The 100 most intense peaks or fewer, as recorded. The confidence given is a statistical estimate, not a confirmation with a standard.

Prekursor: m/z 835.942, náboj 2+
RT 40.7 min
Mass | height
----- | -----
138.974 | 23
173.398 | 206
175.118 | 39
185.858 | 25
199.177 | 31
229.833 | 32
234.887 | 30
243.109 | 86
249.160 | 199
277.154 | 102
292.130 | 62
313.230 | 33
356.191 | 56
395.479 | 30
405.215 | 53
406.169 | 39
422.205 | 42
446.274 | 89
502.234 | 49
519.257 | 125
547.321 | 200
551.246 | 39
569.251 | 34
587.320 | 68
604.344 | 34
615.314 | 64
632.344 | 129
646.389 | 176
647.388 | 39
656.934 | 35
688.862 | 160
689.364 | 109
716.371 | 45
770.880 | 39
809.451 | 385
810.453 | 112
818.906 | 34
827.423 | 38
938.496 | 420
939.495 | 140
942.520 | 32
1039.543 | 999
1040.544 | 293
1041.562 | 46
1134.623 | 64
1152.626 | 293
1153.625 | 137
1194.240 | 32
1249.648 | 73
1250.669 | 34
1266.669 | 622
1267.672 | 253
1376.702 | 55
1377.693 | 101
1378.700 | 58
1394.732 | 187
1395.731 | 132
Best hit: LYQNLTEYVTSIAR
Certainty: firm
Calculated monoisotopic mass: 1669.8675 Da
Bond coverage: 10 of 13
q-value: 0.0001
Source protein: Putative lipoate-protein ligase A (lplA, A0A0D8FUS8)
Species: Ferrimicrobium acidiphilum
Observed mass: 1669.869 Da
Order not fixed by the main ion series: L1-Y2, S11-A13
Peaks accounted for: 1039.543 [y9] | 1266.669 [y11] | 938.496 [y8] | 809.451 [y7] | 1152.626 [y10] | 1040.544 [y9 isotope] | 1267.672 [y11 isotope] | 547.321 [y5] | 249.160 [a2] | 1394.732 [y12] | 646.389 [y6] | 688.862 [y12-H2O++] | 939.495 [y8 isotope] | 1153.625 [y10 isotope] | 1395.731 [y12 isotope] | 632.344 [b5] | 519.257 [b4] | 810.453 [y7 isotope] | 689.364 [y12-H2O++ isotope] | 277.154 [b2] | 1377.693 [y12-NH3] | 446.274 [y4] | 243.109 [int(QN)] | 1249.648 [y11-NH3] | 615.314 [b5-NH3] | 1134.623 [y10-H2O] | 292.130 [int(YQ)] | 1378.700 [y12-NH3 isotope] | 356.191 [int(QNL)] | 405.215 [b3] | 502.234 [b4-NH3] | 647.388 [y6 isotope] | 770.880 [y13-NH3++] | 175.118 [y1] | 827.423 [precursor-NH3++] | 604.344 [a5]

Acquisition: Sample from Ferrimicrobium acidiphilum DSM 19497. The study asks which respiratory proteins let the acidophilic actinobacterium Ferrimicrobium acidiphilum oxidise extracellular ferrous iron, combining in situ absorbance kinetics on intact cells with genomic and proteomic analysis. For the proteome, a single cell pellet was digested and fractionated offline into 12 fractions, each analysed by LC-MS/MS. Sample conditions: run type: fraction series; strain: DSM 19497; material: cells; fraction: basic reverse phase fraction 04. Proteolysis was carried out with trypsin. Note that the data were acquired on Orbitrap Fusion with HCD fragmentation.